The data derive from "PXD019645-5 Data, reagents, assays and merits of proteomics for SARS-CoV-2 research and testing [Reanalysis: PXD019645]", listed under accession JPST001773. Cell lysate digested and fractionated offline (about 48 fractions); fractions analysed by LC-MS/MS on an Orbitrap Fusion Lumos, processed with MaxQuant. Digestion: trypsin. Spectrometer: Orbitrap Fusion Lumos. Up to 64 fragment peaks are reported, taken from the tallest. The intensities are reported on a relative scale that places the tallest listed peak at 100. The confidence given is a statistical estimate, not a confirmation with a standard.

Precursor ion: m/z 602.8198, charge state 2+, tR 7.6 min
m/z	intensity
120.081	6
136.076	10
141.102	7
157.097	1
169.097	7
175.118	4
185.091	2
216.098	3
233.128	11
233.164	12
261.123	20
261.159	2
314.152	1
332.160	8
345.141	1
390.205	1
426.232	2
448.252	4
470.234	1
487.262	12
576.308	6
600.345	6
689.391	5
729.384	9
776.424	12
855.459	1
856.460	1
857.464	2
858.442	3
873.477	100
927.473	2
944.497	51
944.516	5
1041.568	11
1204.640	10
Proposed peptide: YPAPSLQSSVR - very high, 99%
Mods: none
Calculated monoisotopic mass: 1203.6248 Da
Annotation: 136.076 immonium Y, 141.102 PA-CO internal, 157.097 PS-CO internal, 169.097 PA internal, 175.118 y1, 185.091 PS internal, 216.098 QS internal, 233.128 a2, 261.123 b2, 314.152 b3-H2O, 332.160 b3, 426.232 PSLQ internal, 448.252 y4, 576.308 y5, 689.391 y6, 776.424 y7, 855.459 y8-H2O, 856.460 y8-H2O isotope, 873.477 y8, 944.516 y9, 1041.568 y10